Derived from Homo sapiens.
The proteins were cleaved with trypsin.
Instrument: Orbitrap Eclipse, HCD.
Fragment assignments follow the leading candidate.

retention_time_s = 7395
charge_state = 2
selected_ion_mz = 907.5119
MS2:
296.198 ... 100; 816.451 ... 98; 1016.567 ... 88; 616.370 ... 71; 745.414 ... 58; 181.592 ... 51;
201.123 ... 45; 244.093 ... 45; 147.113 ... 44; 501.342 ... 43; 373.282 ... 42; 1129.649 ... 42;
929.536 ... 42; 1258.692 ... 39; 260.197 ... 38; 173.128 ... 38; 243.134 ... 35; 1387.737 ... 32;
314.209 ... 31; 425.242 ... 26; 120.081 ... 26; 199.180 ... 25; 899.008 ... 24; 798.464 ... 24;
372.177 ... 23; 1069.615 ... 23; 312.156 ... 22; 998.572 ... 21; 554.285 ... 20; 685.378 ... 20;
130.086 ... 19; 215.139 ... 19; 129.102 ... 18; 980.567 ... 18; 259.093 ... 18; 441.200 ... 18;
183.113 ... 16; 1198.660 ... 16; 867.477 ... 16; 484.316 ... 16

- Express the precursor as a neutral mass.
  In daltons, 1813.009, from (m/z − 1.00728) × 2.

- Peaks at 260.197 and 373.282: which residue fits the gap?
  The interval measures 113.085 and matches leucine or isoleucine (L/I), residue mass 113.084.

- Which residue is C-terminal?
  K, that is, lysine.

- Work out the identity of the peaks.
  147.11,y1 +K
260.20,y2 +L
373.28,y3 +L
501.34,y4 +Q
616.37,y5 +N[Deamidated]
745.41,y6 +E
816.45,y7 +A
929.54,y8 +L
1016.57,y9 +S
1129.65,y10 +L
1258.69,y11 +E
1387.74,y12 +E
201.12,b2 +LS
314.21,b3 +L
685.38,b6 +LEE
798.46,b7 +L
998.57,b9 +SL
1069.62,b10 +A
1198.66,b11 +E
129.10,y1-H2O
130.09,y1-NH3
484.32,y4-NH3
183.11,b2-H2O
296.20,b3-H2O
980.57,b9-H2O
173.13,a2
899.01,precursor-NH3^2
215.14,LE-CO internal
243.13,LE internal
244.09,N[Deamidated]Q internal
259.09,EE internal
372.18,LEE internal

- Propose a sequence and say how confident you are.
  LSLLEELSLAEN[Deamidated]QLLK (confidence 0.95)

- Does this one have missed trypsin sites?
  No site was missed.

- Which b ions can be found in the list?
  b2, b3, b6, b7, b9, b10 and b11.